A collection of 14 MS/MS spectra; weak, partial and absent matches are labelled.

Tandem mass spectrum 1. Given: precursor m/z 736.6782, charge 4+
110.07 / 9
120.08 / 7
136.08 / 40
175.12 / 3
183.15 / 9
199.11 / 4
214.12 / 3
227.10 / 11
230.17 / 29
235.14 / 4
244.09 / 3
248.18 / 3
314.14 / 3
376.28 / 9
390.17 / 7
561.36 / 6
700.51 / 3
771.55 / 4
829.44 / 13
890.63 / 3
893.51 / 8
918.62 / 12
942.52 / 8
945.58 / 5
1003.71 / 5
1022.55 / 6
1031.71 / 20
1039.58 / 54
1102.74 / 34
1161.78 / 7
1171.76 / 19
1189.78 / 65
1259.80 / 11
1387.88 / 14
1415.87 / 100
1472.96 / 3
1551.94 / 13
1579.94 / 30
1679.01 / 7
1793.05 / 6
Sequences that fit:
1. [+229.1629]-LK[+229.1629]AFLASPEYVNLPIN[-17.0265]GNGK[+229.1629]Q | 35%
2. [+229.1629]-LK[+229.1629]AFLASPEYVNLPINGN[-17.0265]GK[+229.1629]Q | 35%
3. something unlisted | 30%
Observed mass: 2942.684 Da
Ions assigned (best match): 120.08 immonium F | 136.08 immonium Y | 199.11 internal PE-CO | 214.12 internal VN | 227.10 internal PE | 230.17 whole tag | 314.14 internal SPE | 390.17 internal PEY | 561.36 y3 | 700.51 b2 | 771.55 b3 | 829.44 y6 | 890.63 a4 | 918.62 b4 | 942.52 y7 | 1003.71 a5 | 1022.55 y8-NH3 | 1031.71 b5 | 1039.58 y8 | 1102.74 b6 | 1161.78 a7 | 1171.76 b7-H2O | 1189.78 b7 | 1387.88 a9 | 1415.87 b9

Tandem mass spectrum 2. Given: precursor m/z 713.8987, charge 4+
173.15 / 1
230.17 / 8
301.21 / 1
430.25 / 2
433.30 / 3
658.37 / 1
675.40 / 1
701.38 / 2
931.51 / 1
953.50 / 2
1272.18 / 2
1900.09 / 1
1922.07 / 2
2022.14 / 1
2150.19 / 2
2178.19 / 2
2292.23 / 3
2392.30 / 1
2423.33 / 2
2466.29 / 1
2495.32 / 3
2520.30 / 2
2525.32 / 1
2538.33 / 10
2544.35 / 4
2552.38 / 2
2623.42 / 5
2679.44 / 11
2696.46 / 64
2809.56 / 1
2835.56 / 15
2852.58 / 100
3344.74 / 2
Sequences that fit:
1. [+229.1629]-AEGAQNQGK[+229.1629]K[+229.1629]AEGAQNQGK[+229.1629] plus a sodium ion in place of a proton (+21.982 Da), site not determined | 40%
2. something unlisted | 60%
Observed mass: 2851.566 Da
Ions assigned: 230.17 whole tag | 301.21 b1 | 430.25 b2 | 433.30 y2 | 658.37 y4-NH3 | 675.40 y4 | 931.51 y7 | 1922.07 b12 | 2150.19 y14-NH3 | 2178.19 b15 | 2292.23 b16 | 2423.33 y17 | 2552.38 y18 | 2852.58 prec

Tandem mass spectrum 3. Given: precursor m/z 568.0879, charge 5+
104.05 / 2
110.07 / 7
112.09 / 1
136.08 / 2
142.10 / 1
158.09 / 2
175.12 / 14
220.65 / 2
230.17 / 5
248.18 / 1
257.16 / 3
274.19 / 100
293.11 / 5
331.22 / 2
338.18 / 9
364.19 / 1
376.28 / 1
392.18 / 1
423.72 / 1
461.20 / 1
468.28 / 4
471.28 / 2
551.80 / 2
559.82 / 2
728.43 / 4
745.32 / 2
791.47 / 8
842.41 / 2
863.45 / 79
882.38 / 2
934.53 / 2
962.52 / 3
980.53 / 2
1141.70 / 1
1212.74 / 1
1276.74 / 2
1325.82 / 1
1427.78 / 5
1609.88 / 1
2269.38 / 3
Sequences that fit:
1. [+229.1629]-THMQDLK[+229.1629]DVTNNVHYEN[+0.9840]YR | 95%
Theoretical neutral mass: 2835.4016 Da | Precursor error: +0.5 ppm | Intensity explained: 20% | Observed mass: 2835.403 Da
Ions assigned: 104.05 immonium M | 110.07 immonium H | 112.09 immonium R-NH3 | 136.08 immonium Y | 158.09 y1-NH3 | 175.12 y1 | 230.17 whole tag | 331.22 b1 | 338.18 y2 | 364.19 b4 2+ | 468.28 b2 | 745.32 y5 | 842.41 b5 | 882.38 y6 | 1427.78 b8 | 1609.88 b10-H2O

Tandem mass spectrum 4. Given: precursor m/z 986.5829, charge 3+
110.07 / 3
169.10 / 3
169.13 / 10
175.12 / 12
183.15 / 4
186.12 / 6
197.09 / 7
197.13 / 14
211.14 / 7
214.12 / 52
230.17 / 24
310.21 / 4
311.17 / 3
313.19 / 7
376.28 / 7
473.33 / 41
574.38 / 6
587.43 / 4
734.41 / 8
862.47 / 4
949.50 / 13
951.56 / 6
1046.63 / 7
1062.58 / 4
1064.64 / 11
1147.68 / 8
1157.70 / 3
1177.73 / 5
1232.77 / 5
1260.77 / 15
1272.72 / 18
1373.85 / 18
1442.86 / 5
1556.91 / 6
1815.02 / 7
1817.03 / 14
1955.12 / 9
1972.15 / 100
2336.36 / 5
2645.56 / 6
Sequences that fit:
1. VNVPVIGGHAGK[+229.1629]TIIPLISQC[+57.0215]TPK[+229.1629] | 90%
Theoretical neutral mass: 2956.7302 Da | Precursor error: -1.1 ppm | Intensity explained: 45% | Observed mass: 2956.727 Da
Ions assigned: 110.07 immonium H | 186.12 a2 | 197.09 b2-NH3 | 214.12 b2 | 230.17 whole tag | 310.21 internal PVI | 311.17 internal NVP | 313.19 b3 | 376.28 y1 | 473.33 y2 | 574.38 y3 | 734.41 y4 | 862.47 y5 | 949.50 y6 | 1062.58 y7 | 1272.72 y9 | 2336.36 y18 | 2645.56 y21

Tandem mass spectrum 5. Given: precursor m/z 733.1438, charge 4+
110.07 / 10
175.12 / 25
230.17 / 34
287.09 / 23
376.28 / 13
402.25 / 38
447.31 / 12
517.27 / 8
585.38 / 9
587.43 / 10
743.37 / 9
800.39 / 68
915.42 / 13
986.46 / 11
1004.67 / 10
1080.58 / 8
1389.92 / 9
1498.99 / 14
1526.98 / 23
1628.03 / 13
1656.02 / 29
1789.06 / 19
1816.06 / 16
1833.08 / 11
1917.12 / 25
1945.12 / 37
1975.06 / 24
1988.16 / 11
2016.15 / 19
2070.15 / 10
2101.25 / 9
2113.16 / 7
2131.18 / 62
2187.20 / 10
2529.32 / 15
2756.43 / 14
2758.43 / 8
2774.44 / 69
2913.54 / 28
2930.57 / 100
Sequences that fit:
1. [+229.1629]-K[+229.1629]FQGIK[+229.1629]HEC[+57.0215]QAN[+0.9840]GPEDLNR | 99%
Theoretical neutral mass: 2928.5485 Da | Precursor error: -0.8 ppm | Intensity explained: 39% | Observed mass: 2928.546 Da
Ions assigned: 110.07 immonium H | 175.12 y1 | 230.17 whole tag | 402.25 y3 | 517.27 y4 | 587.43 b1 | 743.37 y6 | 800.39 y7 | 915.42 y8 | 986.46 y9 | 1389.92 b6 | 1498.99 a7 | 1526.98 b7 | 1628.03 a8 | 1656.02 b8 | 1816.06 b9 | 2113.16 b12-NH3 | 2187.20 b13

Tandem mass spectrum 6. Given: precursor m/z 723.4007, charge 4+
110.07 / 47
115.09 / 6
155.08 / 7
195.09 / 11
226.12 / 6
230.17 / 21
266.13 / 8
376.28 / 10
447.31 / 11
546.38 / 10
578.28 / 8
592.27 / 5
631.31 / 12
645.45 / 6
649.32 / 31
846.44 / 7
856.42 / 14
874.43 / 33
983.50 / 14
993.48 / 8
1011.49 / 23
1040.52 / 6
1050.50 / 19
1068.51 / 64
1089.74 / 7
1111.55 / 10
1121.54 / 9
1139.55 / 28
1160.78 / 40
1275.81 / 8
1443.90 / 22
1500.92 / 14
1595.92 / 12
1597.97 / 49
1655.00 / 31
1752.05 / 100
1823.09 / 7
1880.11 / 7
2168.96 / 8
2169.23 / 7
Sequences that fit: unassigned
Observed mass: 2889.574 Da

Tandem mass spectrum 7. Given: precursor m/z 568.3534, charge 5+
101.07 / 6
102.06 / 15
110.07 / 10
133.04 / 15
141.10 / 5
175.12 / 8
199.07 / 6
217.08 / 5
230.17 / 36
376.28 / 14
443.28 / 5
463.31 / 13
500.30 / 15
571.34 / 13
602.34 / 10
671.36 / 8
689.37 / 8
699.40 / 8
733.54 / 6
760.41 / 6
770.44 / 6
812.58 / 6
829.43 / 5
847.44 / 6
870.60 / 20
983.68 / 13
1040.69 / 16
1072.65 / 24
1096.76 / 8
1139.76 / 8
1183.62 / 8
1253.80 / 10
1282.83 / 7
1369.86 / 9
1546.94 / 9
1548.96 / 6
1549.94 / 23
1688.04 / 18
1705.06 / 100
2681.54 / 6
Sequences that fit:
1. K[+229.1629]PK[+229.1629]VEVNTNSGEIIHK[+229.1629]K[+229.1629] | 65%
2. [+229.1629]-KPK[+229.1629]VEVNTNSGEIIHK[+229.1629]K[+229.1629] | 30%
Observed mass: 2836.731 Da
Ions assigned (best match): 102.06 immonium E | 110.07 immonium H | 230.17 whole tag | 376.28 y1 | 733.54 y2 | 812.58 b3 | 870.60 y3 | 983.68 y4 | 1040.69 b5 | 1096.76 y5 | 1139.76 b6 | 1253.80 b7 | 1282.83 y7 | 1369.86 y8

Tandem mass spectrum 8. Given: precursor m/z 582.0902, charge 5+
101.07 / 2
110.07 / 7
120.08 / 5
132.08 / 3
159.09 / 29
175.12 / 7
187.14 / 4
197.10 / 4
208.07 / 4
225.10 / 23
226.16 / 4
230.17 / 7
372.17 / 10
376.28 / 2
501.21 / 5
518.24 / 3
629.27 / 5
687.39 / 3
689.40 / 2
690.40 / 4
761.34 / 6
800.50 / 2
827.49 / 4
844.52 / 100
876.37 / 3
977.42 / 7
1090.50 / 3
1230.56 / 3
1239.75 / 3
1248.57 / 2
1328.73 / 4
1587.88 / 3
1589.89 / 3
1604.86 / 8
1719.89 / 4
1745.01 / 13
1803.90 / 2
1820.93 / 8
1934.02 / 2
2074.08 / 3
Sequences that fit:
1. SHFEQWGTLTDC[+57.0215]VVMRDPNTK[+229.1629]R | 90%
Theoretical neutral mass: 2905.4166 Da | Precursor error: -0.7 ppm | Intensity explained: 76% | Observed mass: 2905.415 Da
Ions assigned: 101.07 immonium Q | 110.07 immonium H | 120.08 immonium F | 159.09 immonium W | 175.12 y1 | 197.10 a2 | 225.10 b2 | 230.17 whole tag | 372.17 b3 | 501.21 b4 | 629.27 b5 | 827.49 y5-NH3 | 844.52 y5 | 1328.73 y9-NH3 | 1604.86 y11 | 1719.89 y12 | 1803.90 y13-NH3 | 1820.93 y13 | 1934.02 y14 | 2074.08 y16-H2O

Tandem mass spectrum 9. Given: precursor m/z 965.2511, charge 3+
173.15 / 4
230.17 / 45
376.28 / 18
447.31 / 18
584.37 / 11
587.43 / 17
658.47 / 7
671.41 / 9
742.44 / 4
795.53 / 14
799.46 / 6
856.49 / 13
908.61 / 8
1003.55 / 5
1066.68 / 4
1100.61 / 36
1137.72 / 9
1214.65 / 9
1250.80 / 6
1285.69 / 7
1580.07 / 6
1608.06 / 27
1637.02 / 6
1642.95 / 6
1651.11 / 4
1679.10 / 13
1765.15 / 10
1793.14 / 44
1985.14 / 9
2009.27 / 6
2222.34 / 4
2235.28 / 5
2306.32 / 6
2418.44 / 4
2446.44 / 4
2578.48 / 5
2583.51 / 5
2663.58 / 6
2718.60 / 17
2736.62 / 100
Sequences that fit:
1. [+229.1629]-K[+229.1629]AHLGTALK[+229.1629]ANPFGGASHAK[+229.1629] picked at isotope +1 | 99%
Theoretical neutral mass: 2891.7269 Da | Intensity explained: 72% | Observed mass: 2892.731 Da (M+1 peak)
Ions assigned: 230.17 whole tag | 376.28 y1 | 447.31 y2 | 584.37 y3 | 587.43 b1 | 658.47 b2 | 671.41 y4 | 742.44 y5 | 795.53 b3 | 799.46 y6 | 856.49 y7 | 908.61 b4 | 1003.55 y8 | 1066.68 b6 | 1100.61 y9 | 1137.72 b7 | 1214.65 y10 | 1250.80 b8 | 1285.69 y11 | 1580.07 a9 | 1608.06 b9 | 1642.95 y12 | 1651.11 a10 | 1679.10 b10 | 1765.15 a11 | 1793.14 b11 | 1985.14 y16 | 2222.34 b16 | 2235.28 y18 | 2306.32 y19 | 2418.44 a18 | 2446.44 b18

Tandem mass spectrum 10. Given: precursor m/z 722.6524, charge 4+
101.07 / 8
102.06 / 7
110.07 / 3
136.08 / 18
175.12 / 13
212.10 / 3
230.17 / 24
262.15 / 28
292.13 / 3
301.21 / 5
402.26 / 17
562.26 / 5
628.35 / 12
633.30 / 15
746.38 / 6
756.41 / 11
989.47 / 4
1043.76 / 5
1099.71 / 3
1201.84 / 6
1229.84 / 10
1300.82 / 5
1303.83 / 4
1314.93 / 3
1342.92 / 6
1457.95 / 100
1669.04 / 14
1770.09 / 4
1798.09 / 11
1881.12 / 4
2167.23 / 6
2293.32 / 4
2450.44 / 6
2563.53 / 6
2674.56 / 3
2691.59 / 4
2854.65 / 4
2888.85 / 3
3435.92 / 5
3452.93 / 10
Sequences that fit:
1. [+229.1629]-K[+229.1629]K[+229.1629]VWLDPNETNEIANAN[+0.9840]SR | 90%
2. [+229.1629]-K[+229.1629]K[+229.1629]VWLDPNETNEIAN[+0.9840]ANSR | 10%
Theoretical neutral mass: 2886.5808 Da | Precursor error: -0.1 ppm | Intensity explained: 65% | Observed mass: 2886.580 Da
Ions assigned (best match): 102.06 immonium E | 175.12 y1 | 212.10 internal PN | 230.17 whole tag | 262.15 y2 | 562.26 y5 | 633.30 y6 | 746.38 y7 | 989.47 y9 | 1043.76 b3 | 1201.84 a4 | 1229.84 b4 | 1314.93 a5 | 1342.92 b5 | 1457.95 b6 | 1669.04 b8 | 1770.09 a9 | 1798.09 b9 | 1881.12 b10-H2O

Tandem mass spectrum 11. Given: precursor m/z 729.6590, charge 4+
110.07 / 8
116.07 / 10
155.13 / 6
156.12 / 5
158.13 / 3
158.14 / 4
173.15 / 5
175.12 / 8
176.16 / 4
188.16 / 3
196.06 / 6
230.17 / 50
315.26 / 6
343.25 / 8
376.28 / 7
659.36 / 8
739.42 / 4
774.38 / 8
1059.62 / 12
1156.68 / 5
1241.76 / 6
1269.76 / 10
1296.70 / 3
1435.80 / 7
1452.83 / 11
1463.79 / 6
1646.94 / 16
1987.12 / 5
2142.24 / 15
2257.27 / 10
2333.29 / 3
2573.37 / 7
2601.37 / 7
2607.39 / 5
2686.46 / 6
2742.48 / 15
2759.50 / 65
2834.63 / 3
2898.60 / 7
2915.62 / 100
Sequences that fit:
1. [+229.1629]-ISGGN[+0.9840]DK[+229.1629]QGFPMK[+229.1629]QGVLTHGR | 85%
2. something unlisted | 15%
Theoretical neutral mass: 2914.6056 Da | Precursor error: +0.4 ppm | Intensity explained: 54% | Observed mass: 2914.607 Da
Ions assigned: 110.07 immonium H | 175.12 y1 | 230.17 whole tag | 315.26 a1 | 343.25 b1 | 659.36 b5 | 739.42 y7 | 774.38 b6 | 1435.80 y11-NH3 | 1452.83 y11 | 1463.79 b10 | 2142.24 y15 | 2257.27 y16 | 2333.29 b16 | 2573.37 y20 | 2915.62 prec

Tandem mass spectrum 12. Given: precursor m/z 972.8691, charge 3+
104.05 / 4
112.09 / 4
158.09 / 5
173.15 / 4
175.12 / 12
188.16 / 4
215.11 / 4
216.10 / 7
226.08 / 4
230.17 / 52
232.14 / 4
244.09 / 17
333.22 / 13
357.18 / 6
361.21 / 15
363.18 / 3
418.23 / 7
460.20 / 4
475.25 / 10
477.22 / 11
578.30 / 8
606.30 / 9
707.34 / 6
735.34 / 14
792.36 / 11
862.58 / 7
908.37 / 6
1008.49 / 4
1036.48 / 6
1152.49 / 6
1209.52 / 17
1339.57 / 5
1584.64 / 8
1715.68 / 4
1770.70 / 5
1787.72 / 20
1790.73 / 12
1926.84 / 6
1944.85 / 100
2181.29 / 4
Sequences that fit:
1. NELESYAYSLK[+229.1629]NQIGDK[+229.1629]EK[+229.1629] | 60%
2. something unlisted | 40%
Observed mass: 2915.585 Da
Ions assigned: 216.10 a2 | 226.08 b2-H2O | 230.17 whole tag | 244.09 b2 | 357.18 b3 | 862.58 y3 | 2181.29 y13

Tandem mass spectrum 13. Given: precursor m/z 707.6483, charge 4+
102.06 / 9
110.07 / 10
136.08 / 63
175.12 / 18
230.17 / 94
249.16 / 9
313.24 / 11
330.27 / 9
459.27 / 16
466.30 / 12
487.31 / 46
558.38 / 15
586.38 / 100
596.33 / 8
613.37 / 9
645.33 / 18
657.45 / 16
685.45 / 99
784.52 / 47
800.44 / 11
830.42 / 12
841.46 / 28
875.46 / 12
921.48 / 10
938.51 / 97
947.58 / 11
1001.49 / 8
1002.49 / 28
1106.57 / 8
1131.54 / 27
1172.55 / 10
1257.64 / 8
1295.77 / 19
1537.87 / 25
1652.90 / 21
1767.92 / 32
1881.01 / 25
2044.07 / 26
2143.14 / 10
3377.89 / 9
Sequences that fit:
1. [+229.1629]-KEVVVYLDDNQK[+229.1629]PPVGEGLNR | 60%
2. K[+229.1629]EVVVYLDDNQK[+229.1629]PPVGEGLNR | 35%
Observed mass: 2826.564 Da
Ions assigned (best match): 102.06 immonium E | 136.08 immonium Y | 175.12 y1 | 230.17 whole tag | 330.27 a1 | 459.27 y4 | 487.31 b2 | 558.38 a3 | 586.38 b3 | 645.33 y6 | 657.45 a4 | 685.45 b4 | 784.52 b5 | 841.46 y8 | 875.46 y14-H2O 2+ | 921.48 y9-NH3 | 938.51 y9 | 947.58 b6 | 1295.77 y10 | 1537.87 y12 | 1652.90 y13 | 1767.92 y14 | 1881.01 y15 | 2044.07 y16 | 2143.14 y17

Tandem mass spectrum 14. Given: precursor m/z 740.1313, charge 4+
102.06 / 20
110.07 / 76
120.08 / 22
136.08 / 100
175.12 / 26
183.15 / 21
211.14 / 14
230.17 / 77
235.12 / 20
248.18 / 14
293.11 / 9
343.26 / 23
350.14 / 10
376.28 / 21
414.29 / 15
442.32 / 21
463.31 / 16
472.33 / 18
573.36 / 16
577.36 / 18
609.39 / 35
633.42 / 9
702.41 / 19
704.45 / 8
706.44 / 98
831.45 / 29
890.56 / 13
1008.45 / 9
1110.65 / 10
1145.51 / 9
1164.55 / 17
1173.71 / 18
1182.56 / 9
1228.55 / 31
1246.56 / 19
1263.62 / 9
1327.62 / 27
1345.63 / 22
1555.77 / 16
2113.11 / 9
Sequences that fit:
1. [+229.1629]-M[+15.9949]DSGDGVTHTVPIYEGYALPHAILR | 90%
Theoretical neutral mass: 2956.4956 Da | Precursor error: +0.2 ppm | Intensity explained: 71% | Observed mass: 2956.496 Da
Ions assigned: 102.06 immonium E | 110.07 immonium H | 136.08 immonium Y | 175.12 y1 | 183.15 internal PI-CO | 211.14 internal PI | 230.17 whole tag | 235.12 internal PH | 293.11 internal YE | 350.14 internal YEG | 472.33 y4 | 609.39 y5 | 706.44 y6 | 890.56 y8 | 1008.45 b8 | 1110.65 y10 | 1145.51 b9 | 1182.56 b10-CH4SO | 1228.55 b10-H2O | 1246.56 b10 | 1327.62 b11-H2O | 1345.63 b11 | 1555.77 b13

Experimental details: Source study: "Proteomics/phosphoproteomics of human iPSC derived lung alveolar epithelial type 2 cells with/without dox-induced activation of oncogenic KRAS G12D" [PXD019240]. Taxon: Homo sapiens. Tryptic digestion, TMT 10-plex labelling of eight samples, pooling, basic reversed-phase HPLC into 12 fractions; each fraction analysed directly for proteome and after phosphopeptide enrichment; HCD on Q Exactive HF-X; MaxQuant/Andromeda peak lists. Protease used: trypsin. The instrument was Q Exactive HF-X. These are deconvoluted peaks, so an ion of higher charge, the precursor included, can appear at its 1+ m/z.